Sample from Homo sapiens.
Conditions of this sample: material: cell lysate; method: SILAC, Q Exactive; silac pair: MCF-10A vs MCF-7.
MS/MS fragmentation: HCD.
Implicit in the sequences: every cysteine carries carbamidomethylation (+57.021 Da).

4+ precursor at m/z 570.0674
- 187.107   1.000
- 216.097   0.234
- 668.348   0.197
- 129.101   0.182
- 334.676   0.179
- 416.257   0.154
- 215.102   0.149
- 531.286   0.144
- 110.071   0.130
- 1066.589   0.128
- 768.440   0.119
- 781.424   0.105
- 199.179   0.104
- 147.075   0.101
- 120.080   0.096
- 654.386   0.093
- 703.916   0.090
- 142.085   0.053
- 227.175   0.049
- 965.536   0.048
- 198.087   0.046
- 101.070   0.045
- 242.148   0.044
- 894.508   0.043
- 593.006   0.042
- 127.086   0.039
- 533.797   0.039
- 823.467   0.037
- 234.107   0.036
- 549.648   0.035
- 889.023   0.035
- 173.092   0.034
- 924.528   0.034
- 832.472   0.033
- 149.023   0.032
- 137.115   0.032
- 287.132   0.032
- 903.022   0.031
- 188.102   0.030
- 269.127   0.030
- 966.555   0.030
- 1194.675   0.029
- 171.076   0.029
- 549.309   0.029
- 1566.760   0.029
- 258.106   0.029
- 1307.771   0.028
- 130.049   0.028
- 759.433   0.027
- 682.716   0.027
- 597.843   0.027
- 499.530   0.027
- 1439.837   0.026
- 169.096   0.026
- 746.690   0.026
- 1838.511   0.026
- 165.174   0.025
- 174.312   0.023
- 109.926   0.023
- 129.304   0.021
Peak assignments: 416.26: y4 | 531.29: y5 +D | 668.35: y6 +H | 334.68: y6²⁺ | 781.42: y7 +I | 894.51: y8 +L | 965.54: y9 +A | 1066.59: y10 +T | 533.80: y10²⁺ | 1194.68: y11 +K | 597.84: y11²⁺ | 1307.77: y12 +L | 654.39: y12²⁺ | 703.92: y13²⁺ +V | 768.44: y14²⁺ +E | 832.47: y15²⁺ +Q | 889.02: y16²⁺ +L | 593.01: y16³⁺ | 924.53: y17²⁺ +A | 215.10: b2 +DV | 759.43: y14-H2O²⁺ | 823.47: y15-H2O²⁺ | 966.56: y18-NH3²⁺ | 187.11: a2 | 173.09: int TA | 188.10: int NT-CO | 198.09: int NT-H2O | 199.18: int LI-CO | 216.10: int NT | 227.18: int LI | 242.15: int LQ | 258.11: int QE | 287.13: int NTA | 101.07: immonium Q | 110.07: immonium H
Shortlist:
- DVNTALQEVLKTALIHDGLAR, probability 99%
PTMs: none | Formula: C99H169N29O32 | Monoisotopic mass: 2276.2488 Da | Bond coverage: 15 of 20 | Protein: Small ribosomal subunit protein eS12 (RPS12, P25398) | Position in protein: 13-33 | Taxon: Homo sapiens | Neutral mass: 2276.240 Da